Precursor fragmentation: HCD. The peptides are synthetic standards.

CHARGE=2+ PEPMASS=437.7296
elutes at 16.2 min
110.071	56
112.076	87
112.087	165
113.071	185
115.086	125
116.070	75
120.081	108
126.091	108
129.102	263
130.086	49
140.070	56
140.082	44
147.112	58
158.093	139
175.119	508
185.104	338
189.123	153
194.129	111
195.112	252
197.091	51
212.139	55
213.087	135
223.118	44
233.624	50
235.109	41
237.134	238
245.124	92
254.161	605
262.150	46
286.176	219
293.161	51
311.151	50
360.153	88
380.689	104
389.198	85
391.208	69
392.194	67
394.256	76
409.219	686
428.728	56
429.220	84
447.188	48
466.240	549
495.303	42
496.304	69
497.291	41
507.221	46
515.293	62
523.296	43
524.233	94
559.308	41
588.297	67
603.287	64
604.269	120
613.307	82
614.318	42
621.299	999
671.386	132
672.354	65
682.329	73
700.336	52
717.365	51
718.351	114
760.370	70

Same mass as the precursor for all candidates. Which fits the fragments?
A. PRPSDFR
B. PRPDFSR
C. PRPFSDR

Candidate B, PRPDFSR. Totals of matched b and y ions: 6 for A, 11 for B and 7 for C.

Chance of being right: 0.95
Assignments: 175.119 (y(1)); 262.150 (y(2)); 409.219 (y(3)); 621.299 (y(5)); 311.151 (y(5)++); 389.198 (y(6)++); 254.161 (b(2)); 466.240 (b(4)); 233.624 (b(4)++); 613.307 (b(5)); 700.336 (b(6)); 158.093 (y(1)-NH3); 245.124 (y(2)-NH3); 391.208 (y(3)-H2O); 392.194 (y(3)-NH3); 507.221 (y(4)-NH3); 603.287 (y(5)-H2O); 604.269 (y(5)-NH3); 760.370 (y(6)-NH3); 380.689 (y(6)-NH3++); 237.134 (b(2)-NH3); 682.329 (b(6)-H2O); 428.728 (parent-H2O++); 429.220 (parent-NH3++); 213.087 (int(PD)); 235.109 (int(FS)); 360.153 (int(PDF)); 447.188 (int(PDFS)); 112.087 (Imm-R-NH3); 120.081 (Imm-F)